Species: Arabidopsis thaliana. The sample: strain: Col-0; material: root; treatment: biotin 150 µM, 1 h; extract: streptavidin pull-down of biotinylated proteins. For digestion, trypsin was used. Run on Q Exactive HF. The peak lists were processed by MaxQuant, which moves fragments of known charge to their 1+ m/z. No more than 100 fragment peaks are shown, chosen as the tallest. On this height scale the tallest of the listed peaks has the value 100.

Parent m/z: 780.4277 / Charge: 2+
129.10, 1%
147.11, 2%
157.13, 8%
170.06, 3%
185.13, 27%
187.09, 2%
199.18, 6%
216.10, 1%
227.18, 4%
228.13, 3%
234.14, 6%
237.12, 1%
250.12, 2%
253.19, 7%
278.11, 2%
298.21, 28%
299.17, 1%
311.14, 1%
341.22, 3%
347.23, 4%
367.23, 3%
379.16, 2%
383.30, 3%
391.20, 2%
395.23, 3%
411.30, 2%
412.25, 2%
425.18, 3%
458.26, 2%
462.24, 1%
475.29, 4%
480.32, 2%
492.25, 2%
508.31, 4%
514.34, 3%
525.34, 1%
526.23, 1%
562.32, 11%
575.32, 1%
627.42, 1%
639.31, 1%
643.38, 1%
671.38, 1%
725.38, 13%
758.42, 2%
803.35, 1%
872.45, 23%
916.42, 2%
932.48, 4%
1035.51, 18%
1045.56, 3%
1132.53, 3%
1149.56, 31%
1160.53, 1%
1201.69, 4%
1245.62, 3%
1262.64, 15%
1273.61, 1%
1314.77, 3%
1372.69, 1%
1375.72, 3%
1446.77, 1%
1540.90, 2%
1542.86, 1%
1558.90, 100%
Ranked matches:
1) LALLNYFYSQISK	confident
Calculated mass: 1558.8395 Da | Cleavages seen: 12 of 12 | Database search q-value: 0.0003 | Precursor neutral mass: 1558.841 Da | Order not fixed by the main ion series: none
Marked peaks:
| m/z | ion |
|---|---|
| 129.10 | y_1-H2O |
| 147.11 | y_1 |
| 157.13 | a_2 |
| 185.13 | b_2 |
| 199.18 | int LL-CO |
| 216.10 | int SQ |
| 227.18 | int LL |
| 228.13 | int LN |
| 234.14 | y_2 |
| 250.12 | int NY-CO |
| 278.11 | int NY |
| 298.21 | b_3 |
| 311.14 | int YF |
| 341.22 | int LLN |
| 347.23 | y_3 |
| 379.16 | int YSQ |
| 383.30 | a_4 |
| 391.20 | int LNY |
| 411.30 | b_4 |
| 412.25 | int ALLN |
| 425.18 | int NYF |
| 458.26 | y_4-NH3 |
| 475.29 | y_4 |
| 492.25 | int YSQI |
| 508.31 | b_5-NH3 |
| 525.34 | b_5 |
| 526.23 | int FYSQ |
| 562.32 | y_5 |
| 671.38 | b_6-NH3 |
| 725.38 | y_6 |
| 872.45 | y_7 |
| 1035.51 | y_8 |
| 1132.53 | y_9-NH3 |
| 1149.56 | y_9 |
| 1245.62 | y_10-NH3 |
| 1262.64 | y_10 |
| 1375.72 | y_11 |
| 1446.77 | y_12 |